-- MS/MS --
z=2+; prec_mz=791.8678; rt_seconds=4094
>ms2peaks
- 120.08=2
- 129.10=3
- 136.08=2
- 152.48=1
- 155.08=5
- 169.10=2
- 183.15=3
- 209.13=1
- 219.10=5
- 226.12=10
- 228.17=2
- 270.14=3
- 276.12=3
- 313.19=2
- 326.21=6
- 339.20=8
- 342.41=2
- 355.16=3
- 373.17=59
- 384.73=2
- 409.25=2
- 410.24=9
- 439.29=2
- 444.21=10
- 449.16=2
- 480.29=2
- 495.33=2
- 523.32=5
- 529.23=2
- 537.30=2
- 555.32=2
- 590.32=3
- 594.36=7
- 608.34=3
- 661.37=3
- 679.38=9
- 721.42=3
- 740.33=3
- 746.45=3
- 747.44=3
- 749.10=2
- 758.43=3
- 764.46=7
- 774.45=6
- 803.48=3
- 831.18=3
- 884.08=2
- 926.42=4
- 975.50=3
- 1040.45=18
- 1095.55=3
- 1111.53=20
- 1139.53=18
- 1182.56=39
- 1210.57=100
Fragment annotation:
ion	m/z
y2+	219.10
y3+	276.12
y4+	373.17
y5+	444.21
b6+	740.33
b7+	926.42
b8+	1040.45
b9+	1139.53
b10+	1210.57
y4-H2O+	355.16
a9+	1111.53
a10+	1182.56
internal-PG	155.08
internal-AP	169.10
internal-APG	226.12
imm(F)	120.08
What it could be:
#1 DSRSFFWNVAPGAE (confidence 99%)
Modifications: none
Molecular formula: C72H99N19O22
Theoretical neutral mass: 1581.7212 Da
Cleavages seen: 7 of 13
Source protein: Nicastrin (NCSTN, Q92542)
Organism: Homo sapiens
Precursor neutral mass: 1581.721 Da
Order taken from the database: D1-F6, A13-E14

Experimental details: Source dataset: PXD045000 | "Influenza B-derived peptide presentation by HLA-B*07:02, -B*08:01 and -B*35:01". Species: Homo sapiens. Recorded for this sample: strain: C1R.B*07:02; material: B-lymphoblastoid cells; genotype: transfected with HLA-B*07:02; treatment: uninfected; extract: HLA class I peptides immunopurified with W6/32 antibody; fraction: pool 6. The workflow contained no protease digestion step. Tandem mass spectra were obtained on Q Exactive.